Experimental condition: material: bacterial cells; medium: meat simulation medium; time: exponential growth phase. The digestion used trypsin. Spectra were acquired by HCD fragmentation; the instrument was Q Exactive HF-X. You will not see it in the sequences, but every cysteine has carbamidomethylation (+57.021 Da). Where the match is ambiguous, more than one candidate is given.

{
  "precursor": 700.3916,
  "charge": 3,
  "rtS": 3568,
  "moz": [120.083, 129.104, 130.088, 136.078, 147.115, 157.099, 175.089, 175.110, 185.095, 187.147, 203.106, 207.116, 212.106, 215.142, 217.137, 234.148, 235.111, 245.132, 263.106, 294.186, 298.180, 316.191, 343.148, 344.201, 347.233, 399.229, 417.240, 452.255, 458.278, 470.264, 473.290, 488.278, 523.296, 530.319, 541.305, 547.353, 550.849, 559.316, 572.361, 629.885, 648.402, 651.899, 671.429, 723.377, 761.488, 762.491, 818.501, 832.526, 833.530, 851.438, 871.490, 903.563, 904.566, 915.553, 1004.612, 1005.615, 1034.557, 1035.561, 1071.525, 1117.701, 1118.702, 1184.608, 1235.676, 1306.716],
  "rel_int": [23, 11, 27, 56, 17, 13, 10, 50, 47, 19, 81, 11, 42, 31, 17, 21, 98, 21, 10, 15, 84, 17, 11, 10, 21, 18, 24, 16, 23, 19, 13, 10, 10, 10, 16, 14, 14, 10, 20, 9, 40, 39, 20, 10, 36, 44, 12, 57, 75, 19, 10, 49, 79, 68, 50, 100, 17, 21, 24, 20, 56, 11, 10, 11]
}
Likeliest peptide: HIETIEQYGLPFVVAINR
Match probability: 90%
Protein: Formate--tetrahydrofolate ligase (fhs, A0A2X0RNJ5)
Measured neutral mass: 2098.153 Da
Explained peaks:
| m/z | ion |
|---|---|
| 473.290 | y4 |
| 572.361 | y5 |
| 671.429 | y6 |
| 818.501 | y7 |
| 915.553 | y8 |
| 458.278 | y8++ |
| 723.377 | b6 |
| 851.438 | b7 |
| 1071.525 | b9 |
| 1184.608 | b10 |
| 120.083 | imm(F) |
| 136.078 | imm(Y) |